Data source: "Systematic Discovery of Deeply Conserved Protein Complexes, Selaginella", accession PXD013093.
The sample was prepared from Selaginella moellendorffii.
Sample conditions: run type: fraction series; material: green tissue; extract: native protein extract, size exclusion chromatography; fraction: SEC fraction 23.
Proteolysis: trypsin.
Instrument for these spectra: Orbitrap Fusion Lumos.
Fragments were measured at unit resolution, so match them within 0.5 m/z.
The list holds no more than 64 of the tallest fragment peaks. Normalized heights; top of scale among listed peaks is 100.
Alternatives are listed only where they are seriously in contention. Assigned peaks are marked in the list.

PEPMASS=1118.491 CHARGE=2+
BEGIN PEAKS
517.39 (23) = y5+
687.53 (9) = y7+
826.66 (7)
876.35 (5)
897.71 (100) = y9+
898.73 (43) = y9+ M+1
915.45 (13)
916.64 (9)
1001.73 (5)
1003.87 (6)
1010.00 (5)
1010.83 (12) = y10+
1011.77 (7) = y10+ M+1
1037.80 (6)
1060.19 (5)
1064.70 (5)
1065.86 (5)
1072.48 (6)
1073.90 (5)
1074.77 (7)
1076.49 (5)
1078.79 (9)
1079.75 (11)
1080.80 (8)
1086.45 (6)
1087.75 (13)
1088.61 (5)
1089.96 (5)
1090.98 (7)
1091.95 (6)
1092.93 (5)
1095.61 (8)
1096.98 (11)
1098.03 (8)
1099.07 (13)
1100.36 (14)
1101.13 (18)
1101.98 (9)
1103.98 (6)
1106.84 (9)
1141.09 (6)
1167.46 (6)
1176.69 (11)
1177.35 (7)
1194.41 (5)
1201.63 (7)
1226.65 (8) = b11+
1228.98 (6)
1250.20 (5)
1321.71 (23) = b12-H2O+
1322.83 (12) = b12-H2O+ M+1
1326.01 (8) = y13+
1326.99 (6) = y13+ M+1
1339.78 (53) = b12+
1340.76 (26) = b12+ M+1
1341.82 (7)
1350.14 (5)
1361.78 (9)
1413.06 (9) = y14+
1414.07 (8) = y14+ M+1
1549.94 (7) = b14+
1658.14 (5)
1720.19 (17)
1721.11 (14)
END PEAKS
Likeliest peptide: YGDEDDESGEEIPLGLPEGSK
Assignment confidence: 0.90
Modifications: none
Intensity explained: 49%
Neutral mass: 2234.967 Da